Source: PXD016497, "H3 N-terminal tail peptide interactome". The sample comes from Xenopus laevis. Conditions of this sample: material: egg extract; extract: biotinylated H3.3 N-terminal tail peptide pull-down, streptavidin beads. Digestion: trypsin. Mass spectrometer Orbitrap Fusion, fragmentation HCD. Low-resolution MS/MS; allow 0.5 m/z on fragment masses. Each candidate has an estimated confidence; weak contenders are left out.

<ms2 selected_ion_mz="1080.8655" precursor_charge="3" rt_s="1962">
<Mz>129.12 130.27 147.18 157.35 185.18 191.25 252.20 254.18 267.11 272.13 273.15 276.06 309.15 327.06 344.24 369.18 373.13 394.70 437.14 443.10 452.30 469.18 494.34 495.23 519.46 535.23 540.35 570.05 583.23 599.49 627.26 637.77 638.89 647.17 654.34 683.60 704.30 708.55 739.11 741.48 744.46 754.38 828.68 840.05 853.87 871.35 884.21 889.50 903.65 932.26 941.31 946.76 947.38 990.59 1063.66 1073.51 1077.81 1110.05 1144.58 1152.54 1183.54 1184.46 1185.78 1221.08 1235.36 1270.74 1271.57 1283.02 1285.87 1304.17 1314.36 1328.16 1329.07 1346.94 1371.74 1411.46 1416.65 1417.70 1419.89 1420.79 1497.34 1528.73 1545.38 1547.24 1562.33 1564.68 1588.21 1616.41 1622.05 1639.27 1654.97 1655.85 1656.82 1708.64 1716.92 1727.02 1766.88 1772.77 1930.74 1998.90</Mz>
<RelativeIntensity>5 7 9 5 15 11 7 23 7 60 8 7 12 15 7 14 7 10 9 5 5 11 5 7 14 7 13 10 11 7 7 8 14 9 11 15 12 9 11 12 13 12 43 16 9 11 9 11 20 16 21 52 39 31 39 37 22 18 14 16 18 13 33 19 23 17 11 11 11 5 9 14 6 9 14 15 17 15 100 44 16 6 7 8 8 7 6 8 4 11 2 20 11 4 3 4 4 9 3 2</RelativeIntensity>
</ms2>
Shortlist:
#1 LASMPSGGAVAAAASGGSAAPAAGGSAAPAEEKKDEK (high)
Monoisotopic mass: 3239.5728 Da
Mass error: +0.6 ppm
Bond coverage: 17 of 36
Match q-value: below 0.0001
Source protein: Large ribosomal subunit protein P2 (rplp2.L, Q0IHG1)
Taxon: Xenopus laevis
Observed mass: 3239.575 Da
Identified fragments:
m/z 147.18: y1
m/z 276.06: y2
m/z 519.46: y4
m/z 647.17: y5
m/z 1073.51: y9
m/z 1144.58: y10
m/z 1416.65: y14
m/z 1655.85: y17
m/z 828.68: y17^2
m/z 1727.02: y18
m/z 1998.90: y22
m/z 1185.78: y27^2
m/z 1235.36: y28^2
m/z 1270.74: y29^2
m/z 1419.89: y33^2
m/z 946.76: y33^3
m/z 990.59: y34^3
m/z 1528.73: y35^2
m/z 1564.68: y36^2
m/z 185.18: b2
m/z 272.13: b3
m/z 871.35: b10
m/z 129.12: y1-H2O
m/z 373.13: y3-H2O
m/z 254.18: b3-H2O
m/z 754.38: b9-H2O
m/z 744.46: y15^2 or a9
m/z 1417.70: y14 iso1
m/z 1656.82: y17 iso1